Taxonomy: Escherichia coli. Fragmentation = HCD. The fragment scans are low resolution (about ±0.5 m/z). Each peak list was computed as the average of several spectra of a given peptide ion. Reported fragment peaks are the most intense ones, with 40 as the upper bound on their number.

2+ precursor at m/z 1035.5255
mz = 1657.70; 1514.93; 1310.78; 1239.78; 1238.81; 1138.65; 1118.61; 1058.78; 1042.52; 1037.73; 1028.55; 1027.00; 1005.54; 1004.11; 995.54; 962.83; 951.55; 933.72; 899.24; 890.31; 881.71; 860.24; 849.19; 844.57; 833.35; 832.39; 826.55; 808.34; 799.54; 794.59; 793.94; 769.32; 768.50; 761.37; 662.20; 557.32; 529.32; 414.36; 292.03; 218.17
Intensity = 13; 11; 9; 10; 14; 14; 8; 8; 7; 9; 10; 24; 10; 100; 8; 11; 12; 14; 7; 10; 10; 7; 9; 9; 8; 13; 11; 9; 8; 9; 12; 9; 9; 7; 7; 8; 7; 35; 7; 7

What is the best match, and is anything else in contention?
YQQHGM(ox)APLTQEQKPVAK
Match probability: 99%

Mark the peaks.
m/z 218.17: y(2)
m/z 292.03: b(2)
m/z 414.36: y(4)
m/z 529.32: a(4)
m/z 557.32: b(4)
m/z 761.37: b(6)
m/z 799.54: y(7)
m/z 832.39: b(7)
m/z 833.35: b(7) M+1
m/z 890.31: y(16)^2+
m/z 962.83: b(17)^2+
m/z 1028.55: y(9)
m/z 1042.52: b(9)
m/z 1238.81: y(11)
m/z 1239.78: y(11) M+1

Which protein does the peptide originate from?
Cell division protein FtsZ (ftsZ, P0A9A6), residues 339 to 356.

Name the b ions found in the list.
b2, b4, b6, b7, b9 and b17.